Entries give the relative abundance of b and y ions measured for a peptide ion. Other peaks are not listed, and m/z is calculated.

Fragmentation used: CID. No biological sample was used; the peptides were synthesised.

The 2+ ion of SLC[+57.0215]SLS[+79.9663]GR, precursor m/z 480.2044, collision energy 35
<pre>
175.119/100 <y1>
201.123/220 <b2>
232.140/80 <y2>
361.154/150 <b3>
380.146/1000 <y6(2+)>
399.139/190 <y3>
436.688/70 <y7(2+)>
448.186/300 <b4>
512.223/70 <y4>
561.270/40 <b5>
599.255/390 <y5>
759.286/470 <y6>
785.290/90 <b7>
</pre>

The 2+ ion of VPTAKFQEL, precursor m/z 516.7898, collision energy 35
<pre>
197.128/60 <b2>
261.145/10 <y2>
298.176/20 <b3>
369.213/20 <b4>
386.721/10 <b7(2+)>
418.729/40 <y7(2+)>
451.243/100 <b8(2+)>
467.256/1000 <y8(2+)>
497.308/20 <b5>
536.271/10 <y4>
664.366/40 <y5>
735.404/60 <y6>
772.435/60 <b7>
836.451/180 <y7>
901.478/30 <b8>
933.504/40 <y8>
</pre>

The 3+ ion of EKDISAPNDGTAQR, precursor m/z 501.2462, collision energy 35
<pre>
303.178/23 <y2>
374.215/136 <y3>
428.214/23 <b8(2+)>
429.707/1000 <y8(2+)>
465.225/114 <y9(2+)>
475.262/68 <y4>
485.727/68 <b9(2+)>
486.256/91 <b4>
514.238/23 <b10(2+)>
532.284/136 <y5>
565.283/45 <y11(2+)>
573.288/45 <b5>
644.325/250 <b6>
647.311/68 <y6>
761.354/23 <y7>
</pre>

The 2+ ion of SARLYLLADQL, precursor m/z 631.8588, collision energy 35
<pre>
260.160/110 <y2>
315.178/140 <b3>
375.187/200 <y3>
409.250/40 <b7(2+)>
428.262/190 <b4>
444.769/70 <b8(2+)>
446.225/280 <y4>
502.282/220 <b9(2+)>
552.824/160 <y9(2+)>
559.309/280 <y5>
566.311/730 <b10(2+)>
588.343/120 <y10(2+)>
591.325/270 <b5>
672.393/170 <y6>
704.409/450 <b6>
817.493/1000 <b7>
835.456/50 <y7>
888.530/830 <b8>
948.540/60 <y8>
1003.557/260 <b9>
1131.616/70 <b10>
</pre>

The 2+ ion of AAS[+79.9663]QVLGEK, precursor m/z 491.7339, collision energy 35
<pre>
143.081/60 <b2>
147.113/60 <y1>
276.155/50 <y2>
310.080/110 <b3>
333.177/1000 <y3>
420.697/360 <y7(2+)>
438.138/70 <b4>
446.261/570 <y4>
456.215/200 <y8(2+)>
537.207/110 <b5>
545.329/290 <y5>
650.291/90 <b6>
673.388/140 <y6>
707.312/10 <b7>
836.355/80 <b8>
840.386/510 <y7>
911.423/10 <y8>
</pre>

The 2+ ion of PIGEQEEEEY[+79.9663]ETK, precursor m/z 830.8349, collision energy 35
<pre>
248.160/80 <y2>
268.166/30 <b3>
377.203/60 <y3>
397.208/200 <b4>
439.663/40 <y6(2+)>
504.184/20 <y7(2+)>
525.267/160 <b5>
568.705/10 <y8(2+)>
620.233/350 <y4>
632.734/90 <y9(2+)>
654.309/170 <b6>
697.256/90 <y10(2+)>
725.766/250 <y11(2+)>
749.275/330 <y5>
782.309/470 <y12(2+)>
783.352/270 <b7>
878.318/60 <y6>
912.395/170 <b8>
1007.361/100 <y7>
1041.437/200 <b9>
1136.403/260 <y8>
1264.462/40 <y9>
1284.467/100 <b10>
1393.504/100 <y10>
1413.509/290 <b11>
1450.526/1000 <y11>
1514.557/100 <b12>
1563.610/20 <y12>
</pre>

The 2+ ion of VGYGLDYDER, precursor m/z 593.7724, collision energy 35
<pre>
175.119/40 <y1>
304.162/460 <y2>
320.160/90 <b3>
349.143/50 <y5(2+)>
377.182/80 <b4>
405.685/80 <y6(2+)>
419.188/210 <y3>
434.196/10 <y7(2+)>
490.266/310 <b5>
515.727/760 <y8(2+)>
544.238/100 <y9(2+)>
582.252/330 <y4>
605.293/110 <b6>
697.279/1000 <y5>
768.356/60 <b7>
810.363/370 <y6>
867.384/870 <y7>
883.383/390 <b8>
1012.426/50 <b9>
1030.448/190 <y8>
1087.469/220 <y9>
</pre>

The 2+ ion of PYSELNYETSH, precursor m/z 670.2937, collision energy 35
<pre>
243.109/40 <y2>
261.123/140 <b2>
344.156/70 <y3>
348.155/70 <b3>
473.199/150 <y4>
477.198/140 <b4>
540.236/10 <y9(2+)>
590.282/180 <b5>
621.767/70 <y10(2+)>
636.262/250 <y5>
704.325/70 <b6>
750.305/410 <y6>
863.389/280 <y7>
867.388/60 <b7>
992.432/150 <y8>
996.431/50 <b8>
1079.464/1000 <y9>
1097.479/40 <b9>
1184.511/50 <b10>
1242.527/110 <y10>
</pre>

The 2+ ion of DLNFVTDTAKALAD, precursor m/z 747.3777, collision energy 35
<pre>
318.166/30 <y3>
343.161/40 <b3>
389.203/30 <y4>
490.230/100 <b4>
502.767/20 <y10(2+)>
517.298/140 <y5>
553.280/80 <b10(2+)>
576.301/30 <y11(2+)>
588.335/350 <y6>
589.298/260 <b5>
633.322/120 <y12(2+)>
645.340/580 <b12(2+)>
680.859/1000 <b13(2+)>
689.383/130 <y7>
690.346/190 <b6>
804.410/70 <y8>
805.373/40 <b7>
905.457/240 <y9>
906.420/150 <b8>
977.457/100 <b9>
1004.526/140 <y10>
1105.552/40 <b10>
1151.594/30 <y11>
1176.589/290 <b11>
1265.637/10 <y12>
1289.674/390 <b12>
</pre>

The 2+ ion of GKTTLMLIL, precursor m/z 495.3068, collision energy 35
<pre>
186.124/160 <b2>
245.186/310 <y2>
287.171/20 <b3>
358.270/430 <y3>
373.217/40 <b7(2+)>
388.219/70 <b4>
429.760/700 <b8(2+)>
466.796/450 <y8(2+)>
489.311/90 <y4>
501.303/60 <b5>
602.395/100 <y5>
632.344/510 <b6>
703.442/140 <y6>
745.428/520 <b7>
804.490/90 <y7>
858.512/1000 <b8>
</pre>

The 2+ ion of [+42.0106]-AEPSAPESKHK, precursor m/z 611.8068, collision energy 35
<pre>
243.098/20 <b2>
284.172/60 <y2>
340.150/20 <b3>
398.719/20 <y7(2+)>
412.267/10 <y3>
427.182/40 <b4>
442.235/60 <y8(2+)>
490.762/1000 <y9(2+)>
498.219/30 <b5>
499.299/70 <y4>
538.754/50 <b10(2+)>
555.283/90 <y10(2+)>
595.272/50 <b6>
628.341/10 <y5>
724.315/20 <b7>
725.394/320 <y6>
796.431/80 <y7>
883.463/60 <y8>
980.516/130 <y9>
1076.501/30 <b10>
</pre>

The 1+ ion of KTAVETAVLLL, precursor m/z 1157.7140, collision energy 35
<pre>
529.298/20 <b5>
701.383/50 <b7>
800.451/250 <b8>
913.535/530 <b9>
1026.619/1000 <b10>
</pre>